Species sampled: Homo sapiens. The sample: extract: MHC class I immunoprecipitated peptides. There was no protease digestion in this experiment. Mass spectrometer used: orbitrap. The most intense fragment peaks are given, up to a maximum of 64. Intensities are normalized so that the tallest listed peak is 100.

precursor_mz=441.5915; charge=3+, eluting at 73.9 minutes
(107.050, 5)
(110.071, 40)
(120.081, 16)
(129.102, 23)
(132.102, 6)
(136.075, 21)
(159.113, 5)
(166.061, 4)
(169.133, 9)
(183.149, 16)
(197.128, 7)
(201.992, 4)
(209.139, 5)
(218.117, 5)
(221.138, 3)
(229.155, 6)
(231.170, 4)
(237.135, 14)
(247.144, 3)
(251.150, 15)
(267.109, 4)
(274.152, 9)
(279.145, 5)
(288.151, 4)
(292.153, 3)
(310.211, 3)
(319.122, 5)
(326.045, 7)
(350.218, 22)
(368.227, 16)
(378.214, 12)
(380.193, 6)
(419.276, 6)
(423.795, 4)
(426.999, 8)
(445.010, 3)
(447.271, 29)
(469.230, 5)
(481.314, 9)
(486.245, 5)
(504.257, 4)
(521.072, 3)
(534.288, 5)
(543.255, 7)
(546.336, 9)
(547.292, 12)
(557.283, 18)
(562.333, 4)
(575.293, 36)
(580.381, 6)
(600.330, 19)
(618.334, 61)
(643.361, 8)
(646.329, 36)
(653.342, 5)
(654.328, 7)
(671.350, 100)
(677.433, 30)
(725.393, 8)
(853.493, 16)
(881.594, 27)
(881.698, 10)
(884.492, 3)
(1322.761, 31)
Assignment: APRYSAPVIHVL
How sure: very strong
Mods: none | Chemical formula: C62H99N17O15 | Precursor mass error: +1.5 ppm | Share of listed intensity explained: 47% | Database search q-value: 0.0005 | Source protein: Methionine synthase (MTR, Q99707) | Position in protein: 873-884 | Protein's organism: Homo sapiens | Neutral mass: 1321.753 Da
Fragment matches:
110.071 imm H
132.102 y1
136.075 imm Y
231.170 y2
279.145 b5-H2O^2
288.151 b5^2
310.211 int. PVI
350.218 y3-H2O
368.227 y3
447.271 int. PVIH
481.314 y4
504.257 int. PRYS
546.336 int. PVIHV
557.283 b5-H2O
575.293 b5
580.381 y5
618.334 a6
646.329 b6
677.433 y6
1322.761 prec